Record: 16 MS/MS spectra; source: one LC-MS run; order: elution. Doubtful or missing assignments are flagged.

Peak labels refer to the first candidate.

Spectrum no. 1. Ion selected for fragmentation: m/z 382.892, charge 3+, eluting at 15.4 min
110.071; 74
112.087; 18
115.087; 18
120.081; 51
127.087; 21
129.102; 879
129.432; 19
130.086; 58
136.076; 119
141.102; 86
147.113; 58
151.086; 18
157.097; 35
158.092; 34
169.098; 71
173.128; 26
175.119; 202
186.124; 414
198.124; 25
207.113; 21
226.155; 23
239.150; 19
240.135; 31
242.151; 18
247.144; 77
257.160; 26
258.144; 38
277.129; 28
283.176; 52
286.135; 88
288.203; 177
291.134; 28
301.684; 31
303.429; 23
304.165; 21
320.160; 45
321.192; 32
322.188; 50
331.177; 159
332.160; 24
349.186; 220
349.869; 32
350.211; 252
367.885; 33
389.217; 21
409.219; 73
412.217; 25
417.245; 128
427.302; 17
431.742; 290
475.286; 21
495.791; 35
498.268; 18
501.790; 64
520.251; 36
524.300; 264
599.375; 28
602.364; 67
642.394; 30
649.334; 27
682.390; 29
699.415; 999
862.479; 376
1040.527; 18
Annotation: y1 (175.119); y2 (288.203); y3 (417.245); y4 (602.364); y4 2+ (301.684); y5 (699.415); y5 2+ (350.211); y6 (862.479); y6 2+ (431.742); y7 2+ (495.791); y8 2+ (524.300); y8 3+ (349.869); b2 (157.097); y1-NH3 (158.092); y5-NH3 (682.390); a2 (129.102); GK internal (186.124); PK[+57.0215] internal (283.176); GKY internal (349.186); KYP internal (389.217); PK[+57.0215]E internal (412.217); R-NH3 immonium (112.087); Y immonium (136.076)
Assignment: VGKYPK[+57.0215]ELR - 75%

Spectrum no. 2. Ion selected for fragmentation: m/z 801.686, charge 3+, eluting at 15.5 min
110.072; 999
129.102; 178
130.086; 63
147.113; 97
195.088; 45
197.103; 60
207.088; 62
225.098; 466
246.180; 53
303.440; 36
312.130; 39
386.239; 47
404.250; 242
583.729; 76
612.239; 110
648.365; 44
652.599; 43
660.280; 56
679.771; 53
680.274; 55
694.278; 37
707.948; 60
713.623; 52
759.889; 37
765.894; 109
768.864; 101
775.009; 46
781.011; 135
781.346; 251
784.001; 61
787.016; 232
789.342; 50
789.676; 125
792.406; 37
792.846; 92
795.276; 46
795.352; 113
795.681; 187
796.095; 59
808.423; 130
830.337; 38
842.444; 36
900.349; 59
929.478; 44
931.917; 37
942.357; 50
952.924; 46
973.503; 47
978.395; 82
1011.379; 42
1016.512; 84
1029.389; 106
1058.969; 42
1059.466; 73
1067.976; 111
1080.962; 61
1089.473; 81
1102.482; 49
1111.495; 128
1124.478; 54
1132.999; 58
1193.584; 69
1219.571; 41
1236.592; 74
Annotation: y1 (147.113); y2 (246.180); y4 (404.250); b2 (225.098); b3 (312.130); b8 (900.349); b9 (1029.389); b10 2+ (583.729); b11 2+ (612.239); y1-H2O (129.102); y1-NH3 (130.086); y4-H2O (386.239); b2-H2O (207.088); b9-H2O (1011.379); a2 (197.103); prec-NH3 3+ (795.352); HG internal (195.088); H immonium (110.072); prec-NH3 3+ iso1 (795.681)
Assignment: HSSWSEGEEHGYSSGHSRGTVK with an M+2 precursor - 90%

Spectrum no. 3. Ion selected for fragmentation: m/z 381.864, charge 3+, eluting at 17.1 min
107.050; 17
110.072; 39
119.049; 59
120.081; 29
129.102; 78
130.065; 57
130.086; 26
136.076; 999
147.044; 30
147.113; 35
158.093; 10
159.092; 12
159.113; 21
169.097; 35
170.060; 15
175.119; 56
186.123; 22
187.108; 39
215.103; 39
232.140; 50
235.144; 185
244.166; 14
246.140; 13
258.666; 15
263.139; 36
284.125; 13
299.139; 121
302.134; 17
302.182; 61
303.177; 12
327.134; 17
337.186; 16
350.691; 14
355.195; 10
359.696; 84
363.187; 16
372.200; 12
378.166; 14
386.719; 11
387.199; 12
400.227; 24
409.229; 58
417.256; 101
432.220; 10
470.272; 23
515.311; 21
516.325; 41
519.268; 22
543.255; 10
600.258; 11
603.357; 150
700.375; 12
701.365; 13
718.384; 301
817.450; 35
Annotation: y1 (175.119); y2 (232.140); y3 (417.256); y4 (516.325); y4 2+ (258.666); y5 (603.357); y5 2+ (302.182); y6 (718.384); y6 2+ (359.696); y7 (817.450); y7 2+ (409.229); b2 (327.134); y1-NH3 (158.093); y3-NH3 (400.227); y6-H2O (700.375); y6-H2O 2+ (350.691); a2 (299.139); SV-CO internal (159.113); SV-H2O internal (169.097); SV internal (187.108); VD internal (215.103); YV-CO internal (235.144); YV internal (263.139); VDS-H2O internal (284.125); VDS internal (302.134); YVD internal (378.166); Y immonium (136.076)
Assignment: YYVDSVK[+57.0215]GR - 90%

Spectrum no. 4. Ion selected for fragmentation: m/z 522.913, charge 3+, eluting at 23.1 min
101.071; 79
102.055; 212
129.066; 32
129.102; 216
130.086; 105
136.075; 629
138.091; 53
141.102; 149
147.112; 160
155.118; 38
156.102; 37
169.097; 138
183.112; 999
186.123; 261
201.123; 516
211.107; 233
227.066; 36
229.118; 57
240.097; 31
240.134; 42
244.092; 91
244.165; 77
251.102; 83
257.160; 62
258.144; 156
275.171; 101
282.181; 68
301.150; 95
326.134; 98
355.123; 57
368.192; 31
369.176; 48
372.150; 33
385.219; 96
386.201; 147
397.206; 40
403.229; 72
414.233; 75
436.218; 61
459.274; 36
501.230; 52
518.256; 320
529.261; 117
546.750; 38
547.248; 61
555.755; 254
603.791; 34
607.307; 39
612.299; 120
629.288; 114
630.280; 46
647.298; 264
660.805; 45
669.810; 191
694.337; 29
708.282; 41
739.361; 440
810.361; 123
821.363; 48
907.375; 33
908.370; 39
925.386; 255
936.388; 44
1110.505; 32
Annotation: y1 (147.112); y2 (275.171); y2 2+ (138.091); y3 (403.229); y4 (518.256); y5 (647.298); y6 (810.361); y7 (925.386); y8 (1110.505); y8 2+ (555.755); y9 2+ (612.299); y10 2+ (669.810); b2 (229.118); y1-H2O (129.102); y1-NH3 (130.086); y2-H2O (257.160); y2-NH3 (258.144); y3-H2O (385.219); y3-NH3 (386.201); y4-NH3 (501.230); y5-H2O (629.288); y7-H2O (907.375); y8-H2O 2+ (546.750); y8-NH3 2+ (547.248); y10-H2O 2+ (660.805); b2-H2O (211.107); b3-H2O (326.134); b6-H2O (739.361); a1 (102.055); a2 (201.123); DQ internal (244.092); K[+57.0215]D internal (301.150); DQQ internal (372.150); DLK[+57.0215] internal (414.233); DLK[+57.0215]D internal (529.261); Q immonium (101.071); Y immonium (136.075)
Assignment: EVDLK[+57.0215]DYEDQQK - 90%

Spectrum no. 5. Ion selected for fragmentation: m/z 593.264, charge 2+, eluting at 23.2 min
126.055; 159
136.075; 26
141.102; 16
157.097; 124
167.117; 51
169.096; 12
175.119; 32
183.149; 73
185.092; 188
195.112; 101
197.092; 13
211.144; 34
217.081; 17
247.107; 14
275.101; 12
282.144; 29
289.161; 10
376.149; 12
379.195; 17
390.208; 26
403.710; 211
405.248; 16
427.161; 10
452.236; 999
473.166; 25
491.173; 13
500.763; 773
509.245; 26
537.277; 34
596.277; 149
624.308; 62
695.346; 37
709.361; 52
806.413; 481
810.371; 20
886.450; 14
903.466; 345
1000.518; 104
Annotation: y1 (175.119); y2 (289.161); y3 (390.208); y4 (537.277); y5 (624.308); y6 (695.346); y7 (810.371); b3 (376.149); b4 (491.173); b2-H2O (275.101); b4-H2O (473.166); Y immonium (136.075)
Assignment: EYT[-18.0106]DASFTNR - 25%; E[-18.0106]YTDASFTNR - 10%
These differ only in where the modification sits.

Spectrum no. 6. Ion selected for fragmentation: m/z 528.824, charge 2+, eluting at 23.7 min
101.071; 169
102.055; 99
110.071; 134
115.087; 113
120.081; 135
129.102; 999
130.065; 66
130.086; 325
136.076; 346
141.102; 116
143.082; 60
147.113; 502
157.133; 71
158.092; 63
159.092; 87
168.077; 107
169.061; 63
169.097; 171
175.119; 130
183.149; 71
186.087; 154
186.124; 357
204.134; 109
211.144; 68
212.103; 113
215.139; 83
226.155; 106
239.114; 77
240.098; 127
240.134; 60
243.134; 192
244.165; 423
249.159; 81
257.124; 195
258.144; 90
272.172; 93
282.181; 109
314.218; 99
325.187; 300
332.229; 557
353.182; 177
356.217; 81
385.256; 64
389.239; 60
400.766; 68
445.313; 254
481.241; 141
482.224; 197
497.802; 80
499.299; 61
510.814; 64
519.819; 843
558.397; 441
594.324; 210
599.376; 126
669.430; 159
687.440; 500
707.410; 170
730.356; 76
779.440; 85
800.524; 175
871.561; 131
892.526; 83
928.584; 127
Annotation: y1 (147.113); y2 (332.229); y3 (445.313); y4 (558.397); y5 (687.440); y6 (800.524); y6 2+ (400.766); y7 (871.561); y8 (928.584); b2 (186.087); b3 (257.124); y1-H2O (129.102); y1-NH3 (130.086); y2-H2O (314.218); y5-H2O (669.430); b2-H2O (168.077); b2-NH3 (169.061); b3-H2O (239.114); b3-NH3 (240.098); b4-NH3 (353.182); b5-H2O (481.241); b5-NH3 (482.224); b6-H2O (594.324); b7-H2O (707.410); b8-H2O (892.526); a1 (101.071); a2 (158.092); prec-H2O 2+ (519.819); LE-CO internal (215.139); LE internal (243.134); LEL internal (356.217); E immonium (102.055)
Assignment: QGALELIK[+57.0215]K - 75%

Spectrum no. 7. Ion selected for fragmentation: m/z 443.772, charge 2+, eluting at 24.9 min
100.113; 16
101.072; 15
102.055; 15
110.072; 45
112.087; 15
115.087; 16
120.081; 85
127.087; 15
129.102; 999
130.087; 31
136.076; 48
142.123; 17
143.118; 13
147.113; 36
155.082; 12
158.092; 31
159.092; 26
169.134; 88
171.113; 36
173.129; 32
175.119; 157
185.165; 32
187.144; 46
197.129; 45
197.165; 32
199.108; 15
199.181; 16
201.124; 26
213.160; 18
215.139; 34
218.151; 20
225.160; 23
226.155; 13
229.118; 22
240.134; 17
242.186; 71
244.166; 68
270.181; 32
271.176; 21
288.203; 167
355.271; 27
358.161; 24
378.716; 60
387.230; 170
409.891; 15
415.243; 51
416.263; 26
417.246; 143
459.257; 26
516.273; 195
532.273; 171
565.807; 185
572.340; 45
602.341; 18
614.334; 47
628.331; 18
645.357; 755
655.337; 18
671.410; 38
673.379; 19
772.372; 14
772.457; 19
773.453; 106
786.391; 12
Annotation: y1 (175.119); y2 (288.203); y3 (417.246); y4 (532.273); y5 (645.357); b2 (242.186); b3 (355.271); y1-NH3 (158.092); y2-NH3 (271.176); y5-NH3 (628.331); b2-NH3 (225.160); IDE internal (358.161); E immonium (102.055); R-NH3 immonium (112.087)
Assignment: KIIDEIR - 98%

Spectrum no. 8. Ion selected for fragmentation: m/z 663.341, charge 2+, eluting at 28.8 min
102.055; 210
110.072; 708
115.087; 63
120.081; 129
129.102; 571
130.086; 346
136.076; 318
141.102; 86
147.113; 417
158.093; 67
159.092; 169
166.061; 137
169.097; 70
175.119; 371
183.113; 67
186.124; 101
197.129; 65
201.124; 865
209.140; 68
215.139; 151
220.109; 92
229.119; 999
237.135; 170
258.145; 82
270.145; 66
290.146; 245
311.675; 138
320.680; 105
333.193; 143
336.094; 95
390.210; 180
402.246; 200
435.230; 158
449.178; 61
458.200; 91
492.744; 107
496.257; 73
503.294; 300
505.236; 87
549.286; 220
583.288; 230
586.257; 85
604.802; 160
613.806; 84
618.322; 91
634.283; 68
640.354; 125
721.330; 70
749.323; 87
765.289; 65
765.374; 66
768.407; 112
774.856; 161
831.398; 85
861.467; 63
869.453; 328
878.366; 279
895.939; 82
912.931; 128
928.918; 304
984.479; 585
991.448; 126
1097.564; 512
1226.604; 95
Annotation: y1 (147.113); y2 (333.193); y3 (496.257); y4 (583.288); y5 (768.407); y6 (869.453); y6 2+ (435.230); y7 (984.479); y7 2+ (492.744); y8 (1097.564); y8 2+ (549.286); y9 (1226.604); y9 2+ (613.806); b2 (229.119); y1-H2O (129.102); y1-NH3 (130.086); y9-H2O 2+ (604.802); a2 (201.124); E immonium (102.055); Y immonium (136.076); W immonium (159.092)
Assignment: VEIDTK[+57.0215]SYWK - 70%; VELDTK[+57.0215]SYWK - 5%
These differ only by I and L, which have the same mass.

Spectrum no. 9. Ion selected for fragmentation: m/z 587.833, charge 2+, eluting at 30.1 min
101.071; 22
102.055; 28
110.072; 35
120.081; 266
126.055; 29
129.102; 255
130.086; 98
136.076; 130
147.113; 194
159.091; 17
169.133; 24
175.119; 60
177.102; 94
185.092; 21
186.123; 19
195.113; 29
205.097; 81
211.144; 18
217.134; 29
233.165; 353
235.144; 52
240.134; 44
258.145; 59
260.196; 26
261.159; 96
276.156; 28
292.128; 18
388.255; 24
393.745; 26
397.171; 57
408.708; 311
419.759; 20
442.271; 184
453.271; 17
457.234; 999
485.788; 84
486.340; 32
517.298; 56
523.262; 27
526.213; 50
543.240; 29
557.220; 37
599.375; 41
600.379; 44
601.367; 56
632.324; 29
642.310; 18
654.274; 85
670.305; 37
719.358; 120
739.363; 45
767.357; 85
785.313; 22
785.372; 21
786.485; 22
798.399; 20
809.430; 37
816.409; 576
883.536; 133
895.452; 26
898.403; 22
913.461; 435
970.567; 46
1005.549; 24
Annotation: y1 (175.119); y4 (486.340); y5 (601.367); y6 (786.485); y6 2+ (393.745); y7 (883.536); y7 2+ (442.271); y8 (970.567); y8 2+ (485.788); b2 (205.097); b3 (292.128); a2 (177.102); F immonium (120.081)
Assignment: GFSPK[+57.0215]DVLVR - 75%

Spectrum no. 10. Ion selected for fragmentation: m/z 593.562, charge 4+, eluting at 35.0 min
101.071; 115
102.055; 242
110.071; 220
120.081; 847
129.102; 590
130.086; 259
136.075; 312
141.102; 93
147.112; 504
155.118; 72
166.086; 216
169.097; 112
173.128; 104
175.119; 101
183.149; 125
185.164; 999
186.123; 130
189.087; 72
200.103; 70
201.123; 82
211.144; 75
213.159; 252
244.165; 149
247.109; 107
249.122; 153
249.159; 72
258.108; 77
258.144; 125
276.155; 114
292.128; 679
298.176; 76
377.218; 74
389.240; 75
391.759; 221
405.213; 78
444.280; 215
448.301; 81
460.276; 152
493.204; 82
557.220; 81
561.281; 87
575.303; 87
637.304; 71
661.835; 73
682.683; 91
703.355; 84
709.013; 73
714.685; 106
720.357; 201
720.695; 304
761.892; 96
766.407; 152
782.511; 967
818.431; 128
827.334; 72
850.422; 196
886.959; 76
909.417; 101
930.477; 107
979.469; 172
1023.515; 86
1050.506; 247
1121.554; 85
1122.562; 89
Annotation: y1 (147.112); y2 (276.155); y3 (389.240); y4 (460.276); y5 (575.303); y6 (703.355); y7 (850.422); y8 (979.469); y9 (1050.506); y11 2+ (661.835); y13 2+ (761.892); y14 2+ (818.431); y15 2+ (886.959); y16 2+ (930.477); y19 3+ (720.357); b2 (213.159); y1-H2O (129.102); y1-NH3 (130.086); y2-H2O (258.144); a2 (185.164); IS-CO internal (173.128); IS internal (201.123); Q immonium (101.071); E immonium (102.055); H immonium (110.071); F immonium (120.081); y19 3+ iso1 (720.695)
Assignment: LVNGQSHISLSK[+57.0215]AEFQDALEK - 70%

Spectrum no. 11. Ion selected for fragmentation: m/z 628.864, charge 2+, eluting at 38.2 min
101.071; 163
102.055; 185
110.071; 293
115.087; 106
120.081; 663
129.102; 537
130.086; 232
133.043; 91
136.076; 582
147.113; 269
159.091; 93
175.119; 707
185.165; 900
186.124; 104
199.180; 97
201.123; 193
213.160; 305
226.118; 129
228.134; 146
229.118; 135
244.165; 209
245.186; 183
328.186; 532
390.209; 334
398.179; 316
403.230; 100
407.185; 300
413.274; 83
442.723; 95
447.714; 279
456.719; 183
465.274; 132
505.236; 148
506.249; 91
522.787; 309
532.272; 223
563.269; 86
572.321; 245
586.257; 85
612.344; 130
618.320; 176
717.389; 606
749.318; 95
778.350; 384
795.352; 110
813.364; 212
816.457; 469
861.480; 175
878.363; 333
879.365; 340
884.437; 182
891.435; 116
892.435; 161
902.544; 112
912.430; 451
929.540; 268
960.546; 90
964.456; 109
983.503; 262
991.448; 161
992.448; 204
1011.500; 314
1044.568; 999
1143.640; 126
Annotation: y1 (175.119); y3 (403.230); y4 (532.272); y5 (717.389); y6 (816.457); y7 (929.540); y7 2+ (465.274); y8 (1044.568); y8 2+ (522.787); y9 (1143.640); y9 2+ (572.321); b2 (213.160); b3 (328.186); a2 (185.165); E immonium (102.055)
Assignment: IVDLVK[+57.0215]ELDR - 75%

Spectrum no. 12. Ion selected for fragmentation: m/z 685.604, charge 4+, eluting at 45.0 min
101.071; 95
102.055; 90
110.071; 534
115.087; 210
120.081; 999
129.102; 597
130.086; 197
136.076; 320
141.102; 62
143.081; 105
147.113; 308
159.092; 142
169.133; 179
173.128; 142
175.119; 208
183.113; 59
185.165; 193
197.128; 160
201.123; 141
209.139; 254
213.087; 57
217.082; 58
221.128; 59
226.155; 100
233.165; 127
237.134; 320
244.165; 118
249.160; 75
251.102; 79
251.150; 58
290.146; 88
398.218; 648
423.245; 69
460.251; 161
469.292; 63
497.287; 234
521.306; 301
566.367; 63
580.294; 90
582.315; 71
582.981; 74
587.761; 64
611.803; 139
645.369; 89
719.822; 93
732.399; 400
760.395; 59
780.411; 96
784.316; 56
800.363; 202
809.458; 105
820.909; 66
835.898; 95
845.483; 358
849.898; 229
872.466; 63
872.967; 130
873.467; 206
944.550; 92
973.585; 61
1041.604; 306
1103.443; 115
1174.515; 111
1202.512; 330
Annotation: y1 (147.113); y4 (460.251); y5 (645.369); y6 (732.399); y7 (845.483); y7 2+ (423.245); y8 (944.550); y9 (1041.604); y9 2+ (521.306); b3 (398.218); b4 (497.287); b14 2+ (800.363); b15 2+ (849.898); y1-H2O (129.102); y1-NH3 (130.086); a2 (233.165); a4 (469.292); VP-CO internal (169.133); IS-CO internal (173.128); IS-H2O internal (183.113); VP internal (197.128); IS internal (201.123); HV-CO internal (209.139); PD internal (213.087); DT internal (217.082); HV internal (237.134); LH internal (251.150); Q immonium (101.071); E immonium (102.055); H immonium (110.071); F immonium (120.081)
Assignment: FLHVPDTFEGHFDGVPVISK[+57.0215]GQQK - 40%

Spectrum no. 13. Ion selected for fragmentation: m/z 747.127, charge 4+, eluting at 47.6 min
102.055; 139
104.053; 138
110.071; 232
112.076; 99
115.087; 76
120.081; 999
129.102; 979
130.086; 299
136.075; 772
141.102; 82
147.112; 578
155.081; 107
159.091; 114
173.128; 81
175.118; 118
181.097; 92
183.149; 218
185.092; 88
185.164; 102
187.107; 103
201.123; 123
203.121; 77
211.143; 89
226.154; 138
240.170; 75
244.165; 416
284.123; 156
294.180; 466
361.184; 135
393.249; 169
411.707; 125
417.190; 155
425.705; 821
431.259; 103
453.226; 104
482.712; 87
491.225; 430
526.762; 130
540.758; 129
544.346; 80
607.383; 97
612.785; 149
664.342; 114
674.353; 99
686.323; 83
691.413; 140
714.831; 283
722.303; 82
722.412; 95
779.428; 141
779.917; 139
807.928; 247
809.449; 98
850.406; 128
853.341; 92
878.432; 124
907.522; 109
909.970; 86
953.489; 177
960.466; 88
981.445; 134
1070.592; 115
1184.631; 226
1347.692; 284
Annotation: y1 (147.112); y2 (294.180); y3 (393.249); y5 (607.383); y6 (722.412); y7 (907.522); y8 (1070.592); y9 (1184.631); y10 (1347.692); y10 2+ (674.353); y12 2+ (779.428); y13 2+ (807.928); y15 2+ (909.970); y16 2+ (953.489); b2 (226.154); b6 (664.342); b7 2+ (361.184); b8 (850.406); b8 2+ (425.705); b9 (981.445); b9 2+ (491.225); b10 2+ (540.758); b12 2+ (612.785); b13 2+ (686.323); b14 2+ (714.831); y1-H2O (129.102); y1-NH3 (130.086); b8-NH3 2+ (417.190); b9-NH3 2+ (482.712); GP internal (155.081); PI-CO internal (183.149); VS internal (187.107); PI internal (211.143); E immonium (102.055); M immonium (104.053); H immonium (110.071); F immonium (120.081); Y immonium (136.075)
Assignment: KPDVSHGEMVSGFGPIYNYK[+57.0215]DTIVFK - 70%

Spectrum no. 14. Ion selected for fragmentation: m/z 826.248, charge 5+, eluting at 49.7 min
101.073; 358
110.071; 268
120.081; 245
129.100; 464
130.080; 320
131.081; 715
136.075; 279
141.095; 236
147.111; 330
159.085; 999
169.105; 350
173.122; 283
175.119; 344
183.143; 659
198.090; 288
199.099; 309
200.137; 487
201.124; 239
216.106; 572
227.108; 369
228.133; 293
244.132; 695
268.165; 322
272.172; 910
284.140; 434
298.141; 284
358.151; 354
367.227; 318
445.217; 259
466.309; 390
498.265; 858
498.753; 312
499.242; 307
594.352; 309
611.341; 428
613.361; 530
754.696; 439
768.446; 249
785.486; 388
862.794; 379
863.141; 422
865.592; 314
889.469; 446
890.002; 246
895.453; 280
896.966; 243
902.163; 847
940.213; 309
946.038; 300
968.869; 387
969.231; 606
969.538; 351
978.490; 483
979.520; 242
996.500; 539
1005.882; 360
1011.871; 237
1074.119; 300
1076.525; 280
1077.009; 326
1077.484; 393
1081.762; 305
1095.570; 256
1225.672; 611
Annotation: y1 (175.119); y7 (785.486); y11 2+ (613.361); y17 2+ (946.038); y19 2+ (1074.119); y21 3+ (768.446); y25 3+ (902.163); y27 3+ (968.869); b9 (895.453); b10 (996.500); b11 (1095.570); b10-H2O (978.490); GVA internal (228.133); PVA internal (268.165); H immonium (110.071)
Assignment: VPVAVQGEDTVQSLTQGDGVAK[+57.0215]LSINTHPSQKPLSITVR - 35%

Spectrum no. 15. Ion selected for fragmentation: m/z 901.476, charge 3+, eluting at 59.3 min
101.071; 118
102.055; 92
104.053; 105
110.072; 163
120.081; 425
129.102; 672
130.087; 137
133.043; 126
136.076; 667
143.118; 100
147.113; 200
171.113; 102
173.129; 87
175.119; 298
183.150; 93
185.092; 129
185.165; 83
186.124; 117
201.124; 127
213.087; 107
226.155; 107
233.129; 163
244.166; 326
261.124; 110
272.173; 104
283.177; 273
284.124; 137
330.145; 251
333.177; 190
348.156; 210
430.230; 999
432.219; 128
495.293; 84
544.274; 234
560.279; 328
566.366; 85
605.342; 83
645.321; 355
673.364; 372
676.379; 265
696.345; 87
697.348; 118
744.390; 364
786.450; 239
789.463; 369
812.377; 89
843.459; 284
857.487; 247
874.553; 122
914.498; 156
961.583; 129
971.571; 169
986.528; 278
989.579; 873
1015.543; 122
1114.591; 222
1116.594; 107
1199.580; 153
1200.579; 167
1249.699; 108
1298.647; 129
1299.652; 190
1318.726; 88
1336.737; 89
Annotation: y2 (333.177); y3 (430.230); y4 (544.274); y5 (645.321); y6 (744.390); y7 (843.459); y8 (914.498); y9 (1015.543); y10 (1116.594); b5 (605.342); b6 (676.379); b7 (789.463); b9 (989.579); b9 2+ (495.293); b11 (1249.699); b12 (1336.737); b9-H2O (971.571); b12-H2O (1318.726); a9 (961.583); AV-CO internal (143.118); AV internal (171.113); LS-CO internal (173.129); SP internal (185.092); LS internal (201.124); PY-CO internal (233.129); PY internal (261.124); PK[+57.0215] internal (283.177); SPY-H2O internal (330.145); SPY internal (348.156); E immonium (102.055); Y immonium (136.076)
Assignment: RYTIAALLSPYSYSTTAVVTNPK[+57.0215]E - 70%

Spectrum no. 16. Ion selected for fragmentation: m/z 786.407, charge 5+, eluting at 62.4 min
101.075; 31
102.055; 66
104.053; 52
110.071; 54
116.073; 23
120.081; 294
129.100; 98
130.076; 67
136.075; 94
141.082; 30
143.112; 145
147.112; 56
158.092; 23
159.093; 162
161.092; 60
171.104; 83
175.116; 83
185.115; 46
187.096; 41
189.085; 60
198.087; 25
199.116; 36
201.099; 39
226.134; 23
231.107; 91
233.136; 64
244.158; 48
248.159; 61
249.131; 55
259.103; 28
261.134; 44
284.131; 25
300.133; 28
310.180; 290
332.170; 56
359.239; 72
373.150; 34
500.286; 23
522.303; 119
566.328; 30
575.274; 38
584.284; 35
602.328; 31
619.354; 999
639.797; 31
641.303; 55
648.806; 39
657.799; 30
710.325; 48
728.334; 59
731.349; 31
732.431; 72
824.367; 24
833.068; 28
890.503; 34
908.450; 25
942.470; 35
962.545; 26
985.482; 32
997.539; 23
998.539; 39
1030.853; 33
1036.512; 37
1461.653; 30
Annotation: y1 (175.116); y3 (359.239); y4 (522.303); y5 (619.354); y5 2+ (310.180); y6 (732.431); y8 (890.503); b6 (641.303); b7 (728.334); b13 2+ (657.799); b14 (1461.653); b15 2+ (824.367); y1-NH3 (158.092); y5-NH3 (602.328); b4-H2O (373.150); b7-H2O (710.325); b12-H2O 2+ (584.284); b13-H2O 2+ (648.806); a1 (102.055); ST-CO internal (161.092); ST internal (189.085); H immonium (110.071); F immonium (120.081); Y immonium (136.075); W immonium (159.093)
Assignment: EGFGHLSPTGTTEFWLGNEK[+57.0215]IHLISTQSAIPYALR - 30%; EGFGHLSPTGTTEFWLGNEKIH[+57.0215]LISTQSAIPYALR - 10%
These differ only in where the modification sits.

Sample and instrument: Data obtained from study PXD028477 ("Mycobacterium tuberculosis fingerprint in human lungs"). Species listed for the study: Homo sapiens and Mycobacterium tuberculosis H37Rv. Sample conditions: material: exhaled breath condensate; extract: total protein, trypsin digest. The digesting enzyme was trypsin. Acquisition instrument: Q Exactive HF-X.